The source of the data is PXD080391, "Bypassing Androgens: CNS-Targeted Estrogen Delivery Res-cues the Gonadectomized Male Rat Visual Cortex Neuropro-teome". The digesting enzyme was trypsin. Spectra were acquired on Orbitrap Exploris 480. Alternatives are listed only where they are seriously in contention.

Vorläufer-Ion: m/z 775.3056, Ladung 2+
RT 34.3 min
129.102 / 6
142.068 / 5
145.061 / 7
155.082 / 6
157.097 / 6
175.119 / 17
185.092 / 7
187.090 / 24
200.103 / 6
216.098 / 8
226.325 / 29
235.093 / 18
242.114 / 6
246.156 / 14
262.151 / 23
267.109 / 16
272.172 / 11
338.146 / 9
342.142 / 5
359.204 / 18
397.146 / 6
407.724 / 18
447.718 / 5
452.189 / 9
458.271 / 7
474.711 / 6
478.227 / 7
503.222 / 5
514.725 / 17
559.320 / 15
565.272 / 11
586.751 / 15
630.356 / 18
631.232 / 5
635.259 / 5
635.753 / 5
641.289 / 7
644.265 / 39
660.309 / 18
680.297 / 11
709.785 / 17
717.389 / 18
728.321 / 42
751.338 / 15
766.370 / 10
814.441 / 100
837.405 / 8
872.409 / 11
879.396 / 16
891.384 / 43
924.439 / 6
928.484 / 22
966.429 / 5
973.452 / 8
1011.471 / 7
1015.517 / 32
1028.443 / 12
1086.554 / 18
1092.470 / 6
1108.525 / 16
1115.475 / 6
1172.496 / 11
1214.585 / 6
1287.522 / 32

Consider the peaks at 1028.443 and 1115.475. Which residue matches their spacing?
A gap of 87.032 fits serine (S), residue mass 87.032.

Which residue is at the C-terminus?
Arginine, symbol R.

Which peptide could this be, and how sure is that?
MMN[Deamidated]GSHYSYSESR (confidence 99%)

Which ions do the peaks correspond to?
175.119: y1 | 235.093: a2 | 262.151: y2 | 397.146: internal N[Deamidated]GSH | 478.227: y4 | 514.725: y8^2 | 586.751: y10^2 | 635.259: y11-18^2 | 635.753: y11-17^2 | 641.289: y5 | 644.265: y11^2 | 709.785: y12^2 | 728.321: y6 | 891.384: y7 | 1028.443: y8 | 1115.475: y9 | 1172.496: y10 | 1287.522: y11

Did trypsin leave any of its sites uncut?
Missed cleavages: none.

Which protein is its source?
Parkinson disease protein 7 homolog (Park7, O88767), residues 133 to 145.

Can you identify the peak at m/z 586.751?
It is y10^2 at m/z 586.751: the last 10 residues (GSHYSYSESR), charge 2+.